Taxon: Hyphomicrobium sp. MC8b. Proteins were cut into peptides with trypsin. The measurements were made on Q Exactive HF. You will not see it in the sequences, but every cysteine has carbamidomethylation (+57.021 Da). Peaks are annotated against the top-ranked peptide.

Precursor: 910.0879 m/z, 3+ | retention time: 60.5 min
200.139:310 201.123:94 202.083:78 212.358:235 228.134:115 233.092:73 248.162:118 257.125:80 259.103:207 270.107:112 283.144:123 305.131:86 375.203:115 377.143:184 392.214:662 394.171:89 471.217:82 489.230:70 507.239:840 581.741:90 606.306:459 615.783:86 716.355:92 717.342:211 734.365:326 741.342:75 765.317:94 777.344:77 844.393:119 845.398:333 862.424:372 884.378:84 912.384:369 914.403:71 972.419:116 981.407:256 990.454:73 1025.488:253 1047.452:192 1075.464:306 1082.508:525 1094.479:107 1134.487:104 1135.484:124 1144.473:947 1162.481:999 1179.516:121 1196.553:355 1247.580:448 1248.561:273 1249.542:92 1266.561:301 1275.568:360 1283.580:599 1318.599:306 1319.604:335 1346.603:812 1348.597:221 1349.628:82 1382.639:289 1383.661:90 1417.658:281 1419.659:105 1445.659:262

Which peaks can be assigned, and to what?
248.16 y2
392.21 y4
507.24 y5
606.31 y6
734.37 y7
862.42 y8
1025.49 y9
1082.51 y10
1196.55 y11
1283.58 y12
1382.64 y13
765.32 b7
912.38 b8
1162.48 b10
581.74 b10 2+
1275.57 b11
1346.60 b12
1445.66 b13
489.23 y5-H2O
716.36 y7-H2O
717.34 y7-NH3
845.40 y8-NH3
1179.52 y11-NH3
1266.56 y12-NH3
1144.47 b10-H2O
1134.49 a10
1318.60 a12
200.14 int QV-CO
201.12 int SI
202.08 int SN
228.13 int QV
257.13 int QQ
259.10 int SNG
471.22 int QQVD
1135.48 a10 isotope
1319.60 a12 isotope

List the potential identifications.
GDYSRGEFYSIAVSNGYQQVDSGTK (very high)